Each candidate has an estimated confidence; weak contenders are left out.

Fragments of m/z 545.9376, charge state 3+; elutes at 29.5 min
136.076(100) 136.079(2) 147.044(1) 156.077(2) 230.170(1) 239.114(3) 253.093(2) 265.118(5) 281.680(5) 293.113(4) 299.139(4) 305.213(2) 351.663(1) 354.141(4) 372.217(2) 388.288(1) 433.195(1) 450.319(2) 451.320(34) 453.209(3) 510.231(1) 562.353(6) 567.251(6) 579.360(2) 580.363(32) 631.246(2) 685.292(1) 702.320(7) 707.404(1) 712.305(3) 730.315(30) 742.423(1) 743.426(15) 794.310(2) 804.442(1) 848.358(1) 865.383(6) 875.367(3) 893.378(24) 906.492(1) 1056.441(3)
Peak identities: {"Imm-Y": 136.076, "b2": 239.114, "internal-HD": 253.093, "internal-YE-CO": 265.118, "y2-H2O++": 281.680, "internal-YE": 293.113, "cleaved tag": 305.213, "b3": 354.141, "y3++": 372.217, "y1": 451.320, "b4": 453.209, "b5": 510.231, "y2-H2O": 562.353, "b6": 567.251, "y2": 580.363, "a7": 702.320, "b7-H2O": 712.305, "b7": 730.315, "y3": 743.426, "a8": 865.383, "b8-H2O": 875.367, "b8": 893.378, "y4": 906.492, "b9": 1056.441}
Top candidate: THDVGGYYYEK[+304.2071]
Reliability: near certain, 99%
Also possible: n/a
Elemental formula: C69[13C]7H107N15[15N]2O23
Error: +0.5 ppm
Explained intensity: 92%
Backbone bonds with an ion: 9 of 10
Protein match: Microtubule-associated protein 1B (Map1b, P14873)
Protein's organism: Mus musculus
Observed mass: 1634.791 Da

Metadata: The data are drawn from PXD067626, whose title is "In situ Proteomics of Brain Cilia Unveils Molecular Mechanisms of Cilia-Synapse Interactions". The sample was taken from Mus musculus. Experimental condition: extract: streptavidin-enriched biotinylated proteins; fraction: fraction 3. Digest: trypsin. Fragmentation technique: HCD.